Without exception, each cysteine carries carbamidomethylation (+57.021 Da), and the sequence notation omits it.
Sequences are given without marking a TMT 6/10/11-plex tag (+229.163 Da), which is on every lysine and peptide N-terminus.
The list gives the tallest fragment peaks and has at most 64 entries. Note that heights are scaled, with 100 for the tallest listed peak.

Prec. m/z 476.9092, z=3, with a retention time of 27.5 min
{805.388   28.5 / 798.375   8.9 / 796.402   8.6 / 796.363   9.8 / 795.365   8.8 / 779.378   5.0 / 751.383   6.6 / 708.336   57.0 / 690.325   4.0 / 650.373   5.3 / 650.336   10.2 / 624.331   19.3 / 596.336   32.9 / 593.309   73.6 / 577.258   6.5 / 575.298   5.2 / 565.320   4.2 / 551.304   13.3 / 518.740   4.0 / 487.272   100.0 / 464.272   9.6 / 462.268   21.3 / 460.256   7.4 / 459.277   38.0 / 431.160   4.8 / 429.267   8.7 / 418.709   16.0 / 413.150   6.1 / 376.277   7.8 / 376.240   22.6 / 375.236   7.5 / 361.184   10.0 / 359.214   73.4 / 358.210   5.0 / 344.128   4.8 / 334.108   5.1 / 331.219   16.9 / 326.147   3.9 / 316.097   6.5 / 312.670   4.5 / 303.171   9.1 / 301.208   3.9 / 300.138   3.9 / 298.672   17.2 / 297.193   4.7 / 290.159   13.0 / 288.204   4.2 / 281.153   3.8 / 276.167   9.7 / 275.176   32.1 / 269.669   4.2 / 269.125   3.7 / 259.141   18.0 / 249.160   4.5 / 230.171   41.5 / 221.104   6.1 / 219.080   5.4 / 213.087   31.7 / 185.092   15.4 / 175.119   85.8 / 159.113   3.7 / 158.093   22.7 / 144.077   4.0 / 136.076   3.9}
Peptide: EQHPDMSVTR, secure, 99%
Chemical formula: C56[13C]4H98N17[15N]O20S | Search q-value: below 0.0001 | Protein match: Band 4.1-like protein 2 (Epb41l2, O70318) | Organism: Mus musculus
Peak identities:
487.272: b2+
175.119: y1+
593.309: y5+
359.214: b1+
708.336: y6+
230.171: tag ion
459.277: a2+
596.336: a3+
213.087: int PD
805.388: y7+
158.093: y1-NH3+
462.268: y4+
624.331: b3+
259.141: y2-NH3+
331.219: a1+
418.709: b5++
185.092: int PD-CO
276.167: y2+
375.236: y3+
316.097: int DMS-H2O
219.080: int MS
575.298: y5-H2O+
334.108: int DMS
358.210: y3-NH3+
431.160: int PDMS
344.128: int PDM
312.670: b3++
518.740: b7-H2O++
690.325: y6-H2O+

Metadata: Species sampled: Mus musculus. Peptides were generated by digestion with trypsin. The peptides were measured on Orbitrap Fusion Lumos.